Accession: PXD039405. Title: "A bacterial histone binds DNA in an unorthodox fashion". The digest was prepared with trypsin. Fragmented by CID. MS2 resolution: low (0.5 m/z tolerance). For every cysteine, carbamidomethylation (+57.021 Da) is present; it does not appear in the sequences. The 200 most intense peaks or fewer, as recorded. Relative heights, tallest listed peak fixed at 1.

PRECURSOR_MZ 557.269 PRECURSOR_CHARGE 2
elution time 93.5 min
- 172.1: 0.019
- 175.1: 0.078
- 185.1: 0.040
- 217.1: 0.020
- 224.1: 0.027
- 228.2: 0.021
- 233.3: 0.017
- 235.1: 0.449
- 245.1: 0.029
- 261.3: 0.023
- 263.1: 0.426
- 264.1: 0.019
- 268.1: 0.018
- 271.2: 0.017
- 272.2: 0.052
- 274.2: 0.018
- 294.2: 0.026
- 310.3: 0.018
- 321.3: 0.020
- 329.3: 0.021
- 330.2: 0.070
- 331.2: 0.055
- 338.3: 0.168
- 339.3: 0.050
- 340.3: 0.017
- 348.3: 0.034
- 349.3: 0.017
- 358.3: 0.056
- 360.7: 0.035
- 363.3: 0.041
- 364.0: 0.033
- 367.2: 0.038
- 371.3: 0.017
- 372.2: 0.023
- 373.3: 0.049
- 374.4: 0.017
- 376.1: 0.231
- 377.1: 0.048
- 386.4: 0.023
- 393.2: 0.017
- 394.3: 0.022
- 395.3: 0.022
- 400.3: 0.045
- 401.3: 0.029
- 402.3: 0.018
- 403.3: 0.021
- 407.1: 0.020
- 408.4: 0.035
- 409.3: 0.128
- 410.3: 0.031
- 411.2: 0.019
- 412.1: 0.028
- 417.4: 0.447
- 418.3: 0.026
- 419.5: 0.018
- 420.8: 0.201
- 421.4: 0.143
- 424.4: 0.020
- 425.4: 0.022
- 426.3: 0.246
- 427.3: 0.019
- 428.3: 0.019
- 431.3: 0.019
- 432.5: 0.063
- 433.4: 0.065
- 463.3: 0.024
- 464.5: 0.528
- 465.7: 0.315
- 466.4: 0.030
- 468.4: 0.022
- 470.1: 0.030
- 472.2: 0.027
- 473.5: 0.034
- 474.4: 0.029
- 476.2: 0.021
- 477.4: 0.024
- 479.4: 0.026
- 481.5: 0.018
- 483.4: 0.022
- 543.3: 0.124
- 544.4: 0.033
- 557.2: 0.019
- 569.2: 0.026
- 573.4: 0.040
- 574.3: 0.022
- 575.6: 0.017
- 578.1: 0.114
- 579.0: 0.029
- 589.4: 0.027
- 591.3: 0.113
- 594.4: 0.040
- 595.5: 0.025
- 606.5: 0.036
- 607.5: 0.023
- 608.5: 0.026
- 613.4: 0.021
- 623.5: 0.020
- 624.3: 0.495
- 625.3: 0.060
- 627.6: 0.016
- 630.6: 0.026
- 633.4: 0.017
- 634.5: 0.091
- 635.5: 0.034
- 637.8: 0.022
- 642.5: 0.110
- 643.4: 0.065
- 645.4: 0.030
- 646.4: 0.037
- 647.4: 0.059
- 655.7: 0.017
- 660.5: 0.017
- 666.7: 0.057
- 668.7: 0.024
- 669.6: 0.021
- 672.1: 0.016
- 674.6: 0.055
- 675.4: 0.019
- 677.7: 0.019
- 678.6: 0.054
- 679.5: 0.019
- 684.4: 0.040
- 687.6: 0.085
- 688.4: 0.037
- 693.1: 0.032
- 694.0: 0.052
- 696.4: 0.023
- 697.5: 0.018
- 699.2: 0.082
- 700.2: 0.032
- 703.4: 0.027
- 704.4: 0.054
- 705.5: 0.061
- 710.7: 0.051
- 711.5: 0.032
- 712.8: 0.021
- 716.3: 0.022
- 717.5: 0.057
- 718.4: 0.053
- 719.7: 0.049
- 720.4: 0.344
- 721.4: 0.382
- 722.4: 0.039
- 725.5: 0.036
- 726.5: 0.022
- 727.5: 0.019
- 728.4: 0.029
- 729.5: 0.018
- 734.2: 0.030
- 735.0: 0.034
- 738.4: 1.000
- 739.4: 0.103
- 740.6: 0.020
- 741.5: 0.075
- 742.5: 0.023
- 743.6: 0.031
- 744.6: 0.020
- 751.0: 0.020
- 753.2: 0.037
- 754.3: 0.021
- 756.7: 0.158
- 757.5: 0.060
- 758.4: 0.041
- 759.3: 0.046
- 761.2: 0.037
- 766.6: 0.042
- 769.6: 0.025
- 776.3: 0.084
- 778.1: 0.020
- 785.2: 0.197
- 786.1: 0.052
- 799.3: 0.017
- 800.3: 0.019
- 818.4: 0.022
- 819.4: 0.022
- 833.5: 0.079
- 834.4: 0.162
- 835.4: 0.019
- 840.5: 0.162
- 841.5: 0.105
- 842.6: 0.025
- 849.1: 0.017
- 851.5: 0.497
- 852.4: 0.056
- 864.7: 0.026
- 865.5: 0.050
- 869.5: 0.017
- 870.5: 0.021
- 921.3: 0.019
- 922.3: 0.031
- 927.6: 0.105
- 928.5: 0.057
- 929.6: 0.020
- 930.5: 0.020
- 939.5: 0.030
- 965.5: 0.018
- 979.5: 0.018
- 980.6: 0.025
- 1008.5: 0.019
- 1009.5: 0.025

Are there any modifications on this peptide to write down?
None.

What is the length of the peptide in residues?
9 amino acid residues.

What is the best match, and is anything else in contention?
DFLNTNAYR (prob. 99%)

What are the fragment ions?
175.1  y1
338.3  y2
409.3  y3
624.3  y5
738.4  y6
851.5  y7
426.3  y7^2+
263.1  b2
376.1  b3
591.3  b5
776.3  b7
939.5  b8
834.4  y7-17
245.1  b2-18
472.2  b4-18
759.3  b7-17
235.1  a2
377.1  b3 M+1
410.3  y3 M+1
625.3  y5 M+1
739.4  y6 M+1
835.4  y7-17 M+1
852.4  y7 M+1

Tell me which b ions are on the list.
b2, b3, b5, b7 and b8.

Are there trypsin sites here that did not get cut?
No site was missed.

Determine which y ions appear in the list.
y1, y2, y3, y5, y6 and y7.